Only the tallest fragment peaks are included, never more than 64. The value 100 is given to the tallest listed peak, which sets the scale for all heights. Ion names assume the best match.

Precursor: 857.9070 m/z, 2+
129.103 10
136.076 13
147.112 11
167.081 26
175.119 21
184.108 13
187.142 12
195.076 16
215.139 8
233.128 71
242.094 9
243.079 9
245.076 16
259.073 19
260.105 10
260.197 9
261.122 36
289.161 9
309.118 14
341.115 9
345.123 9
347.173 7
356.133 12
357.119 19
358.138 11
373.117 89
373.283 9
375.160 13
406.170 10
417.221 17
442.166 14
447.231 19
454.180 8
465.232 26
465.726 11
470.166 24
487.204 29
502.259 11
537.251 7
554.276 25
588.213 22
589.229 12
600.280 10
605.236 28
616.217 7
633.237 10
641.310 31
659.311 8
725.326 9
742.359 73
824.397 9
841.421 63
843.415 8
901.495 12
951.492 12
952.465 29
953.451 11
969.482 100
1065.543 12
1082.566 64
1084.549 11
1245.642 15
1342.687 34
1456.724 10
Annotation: 136.076 -> Y immonium, 175.119 -> y1, 195.076 -> b2-CH4SO, 233.128 -> internal-PY-CO, 259.073 -> b2, 261.122 -> internal-PY, 289.161 -> y2, 309.118 -> b3-CH4SO, 345.123 -> a3, 373.117 -> b3, 406.170 -> b4-CH4SO, 417.221 -> y3, 470.166 -> b4, 537.251 -> y4-NH3, 554.276 -> y4, 605.236 -> a5, 633.237 -> b5, 641.310 -> y5, 725.326 -> y6-NH3, 742.359 -> y6, 824.397 -> y7-NH3, 841.421 -> y7, 952.465 -> y8-NH3, 969.482 -> y8, 1065.543 -> y9-NH3, 1082.566 -> y9, 1245.642 -> y10, 1342.687 -> y11, 1456.724 -> y12
What it could be: {"[Gln->pyro-Glu]-QM[Oxidation]NPYIQVTSHQNR": "fairly confident, 90%"}
Monoisotopic mass: 1713.7893 Da; Mass error: +5.9 ppm; Intensity explained: 66%; Taxon: Mus musculus; Measured neutral mass: 1713.799 Da; Order not fixed by the main ion series: Q1-M2

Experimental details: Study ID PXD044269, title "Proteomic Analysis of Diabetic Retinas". The sample comes from Mus musculus. Recorded for this sample: strain: C57BL/6J; material: retina; extract: global proteome (no glycan enrichment). Cleaved with trypsin. Fragmentation by HCD; spectra measured on LTQ Orbitrap Velos.